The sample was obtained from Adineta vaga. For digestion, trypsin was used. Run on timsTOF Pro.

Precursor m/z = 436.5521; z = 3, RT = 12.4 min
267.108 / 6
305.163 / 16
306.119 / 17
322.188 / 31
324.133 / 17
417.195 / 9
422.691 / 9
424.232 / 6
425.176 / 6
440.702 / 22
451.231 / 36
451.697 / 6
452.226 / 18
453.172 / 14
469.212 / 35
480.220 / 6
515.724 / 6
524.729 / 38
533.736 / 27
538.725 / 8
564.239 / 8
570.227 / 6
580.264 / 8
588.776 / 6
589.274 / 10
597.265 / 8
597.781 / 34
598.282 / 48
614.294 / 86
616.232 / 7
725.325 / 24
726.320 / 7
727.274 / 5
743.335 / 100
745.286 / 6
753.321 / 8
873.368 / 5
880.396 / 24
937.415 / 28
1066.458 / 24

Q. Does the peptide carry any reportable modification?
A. None.

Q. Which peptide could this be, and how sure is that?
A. LKEGHEYEFR
Match confidence: high
Lower-ranked matches: none

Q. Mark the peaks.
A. HE internal 267.11 | y2-NH3 305.16 | EGH-H2O internal 306.12 | y2 322.19 | EGH internal 324.13 | y6^2+ 440.70 | y3 451.23 | KEGH internal 452.23 | EGHE internal 453.17 | y7^2+ 469.21 | y8-H2O^2+ 524.73 | y8^2+ 533.74 | y9-H2O^2+ 588.78 | y4-NH3 597.27 | y9^2+ 597.78 | y9^2+ M+1 598.28 | y4 614.29 | y5-H2O 725.33 | y5 743.34 | y6 880.40 | y7 937.42 | y8 1066.46

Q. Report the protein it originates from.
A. non-specific serine/threonine protein kinase (EDS130_LOCUS7710, A0A813X2V2, Adineta ricciae), residues 1822 to 1831; the same sequence is also encoded elsewhere (other genes: 26).